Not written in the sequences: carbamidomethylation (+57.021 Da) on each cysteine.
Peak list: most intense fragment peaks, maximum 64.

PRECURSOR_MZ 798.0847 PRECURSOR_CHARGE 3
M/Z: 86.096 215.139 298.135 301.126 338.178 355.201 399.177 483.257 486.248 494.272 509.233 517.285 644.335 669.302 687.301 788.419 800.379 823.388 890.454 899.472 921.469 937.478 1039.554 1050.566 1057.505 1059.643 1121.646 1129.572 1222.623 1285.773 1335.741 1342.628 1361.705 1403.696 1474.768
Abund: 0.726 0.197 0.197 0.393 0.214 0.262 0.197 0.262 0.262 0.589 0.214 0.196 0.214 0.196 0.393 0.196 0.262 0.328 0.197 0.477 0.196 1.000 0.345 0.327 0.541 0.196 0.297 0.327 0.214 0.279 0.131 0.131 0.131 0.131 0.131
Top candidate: YHLADSLVTGITALNSIEGVYR (90%)
Mods: none; Error: -4.7 ppm; Share of listed intensity explained: 57%; Bonds covered: 10 of 21; Species: Homo sapiens; Precursor neutral mass: 2391.232 Da; Order taken from the database: Y1-H2, L3-S6, T9-G10, T12-A13, N15-E18, G19-V20, Y21-R22
Identified fragments: 937.478 y(8), 86.096 L/I immonium, 494.272 y(4), 1057.505 b(10), 899.472 b(8), 301.126 b(2), 687.301 b(6), 1050.566 y(9), 800.379 b(7), 338.178 y(2), 1222.623 y(11), 215.139 IT internal, 669.302 b(6)-18, 788.419 y(15)-17^2+, 1335.741 y(12)

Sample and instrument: The specimen is from Homo sapiens. Recorded for this sample: strain: induced pluripotent stem cell line 606A1, passage 46; material: cell lysate. Enzymatic digestion was performed using trypsin. Acquisition instrument: TripleTOF 5600.